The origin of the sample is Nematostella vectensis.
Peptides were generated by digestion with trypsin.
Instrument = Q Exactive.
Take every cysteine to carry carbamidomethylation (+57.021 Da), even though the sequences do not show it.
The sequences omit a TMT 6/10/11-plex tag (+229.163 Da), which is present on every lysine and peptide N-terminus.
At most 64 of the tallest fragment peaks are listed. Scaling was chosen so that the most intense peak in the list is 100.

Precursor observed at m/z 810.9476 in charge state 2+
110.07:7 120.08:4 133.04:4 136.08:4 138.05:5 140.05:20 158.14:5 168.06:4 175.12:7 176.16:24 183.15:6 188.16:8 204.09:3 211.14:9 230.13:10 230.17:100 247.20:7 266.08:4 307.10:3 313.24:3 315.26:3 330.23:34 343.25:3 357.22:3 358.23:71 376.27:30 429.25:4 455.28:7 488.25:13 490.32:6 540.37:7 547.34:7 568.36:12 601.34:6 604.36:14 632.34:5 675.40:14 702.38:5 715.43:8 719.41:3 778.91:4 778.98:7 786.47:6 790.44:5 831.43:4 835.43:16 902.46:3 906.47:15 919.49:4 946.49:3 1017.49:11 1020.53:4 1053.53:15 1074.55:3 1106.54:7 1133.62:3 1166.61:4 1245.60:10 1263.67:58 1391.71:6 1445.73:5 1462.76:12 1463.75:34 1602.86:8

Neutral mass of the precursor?
Mass (neutral) 1619.881 Da, computed as (m/z − 1.00728) × 2.

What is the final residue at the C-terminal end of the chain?
Lysine, symbol K.

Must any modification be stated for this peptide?
No, nothing to report.

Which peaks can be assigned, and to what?
376.27 y1+ | 490.32 y2+ | 547.34 y3+ | 604.36 y4+ | 675.40 y5+ | 835.43 y6+ | 906.47 y7+ | 1053.53 y8+ | 1166.61 y9+ | 1263.67 y10+ | 632.34 y10++ | 358.23 b1+ | 455.28 b2+ | 568.36 b3+ | 715.43 b4+ | 786.47 b5+ | 946.49 b6+ | 1074.55 b8+ | 330.23 a1+ | 540.37 a3+ | 183.15 internal PL-CO | 211.14 internal PL | 429.25 internal PLFA | 120.08 immonium F | 133.04 immonium C(cam) | 230.17 intact tag

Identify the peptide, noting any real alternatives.
QPLFACAGGNK
Assignment confidence: secure, 99%
Other possibilities: none in contention